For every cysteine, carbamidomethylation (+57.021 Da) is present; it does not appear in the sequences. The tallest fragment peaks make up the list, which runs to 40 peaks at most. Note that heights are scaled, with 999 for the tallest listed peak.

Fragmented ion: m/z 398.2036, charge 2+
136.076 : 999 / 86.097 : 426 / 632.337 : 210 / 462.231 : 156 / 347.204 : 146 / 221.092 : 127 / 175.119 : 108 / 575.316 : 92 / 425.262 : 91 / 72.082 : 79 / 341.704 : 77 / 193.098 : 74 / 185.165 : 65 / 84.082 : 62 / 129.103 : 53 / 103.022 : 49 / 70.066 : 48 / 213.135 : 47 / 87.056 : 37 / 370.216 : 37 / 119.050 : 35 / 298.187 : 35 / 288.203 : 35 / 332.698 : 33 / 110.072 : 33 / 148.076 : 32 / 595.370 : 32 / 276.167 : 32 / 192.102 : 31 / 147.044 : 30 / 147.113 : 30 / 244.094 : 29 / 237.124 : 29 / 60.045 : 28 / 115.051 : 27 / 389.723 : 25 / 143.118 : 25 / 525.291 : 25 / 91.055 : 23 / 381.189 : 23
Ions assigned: 175.12 = y1, 276.17 = y2, 347.20 = y3, 462.23 = y4, 575.32 = y5, 632.34 = y6, 221.09 = b2, 193.10 = a2, 86.10 = imm L/I, 136.08 = imm Y
First choice: YGLDATR
Est. probability: 0.99
Elemental formula: C34H54N10O12 | Matched intensity: 66% | Cleavages seen: 6 of 6 | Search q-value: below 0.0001 | Protein: Methionine--tRNA ligase (metG, P67578) | Location: 326-332 | Neutral mass: 794.393 Da

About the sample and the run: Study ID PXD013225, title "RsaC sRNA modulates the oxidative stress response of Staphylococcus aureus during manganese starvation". Taxonomy: Staphylococcus aureus. Cytoplasmic protein extracts from cells grown 6 h, trypsin digestion, label-free spectral count nanoLC-MS/MS (TripleTOF 5600 or Q Exactive), in triplicate. Recorded for this sample: material: cytoplasmic proteins; method: label-free nanoLC-MS/MS. The sample was digested using trypsin.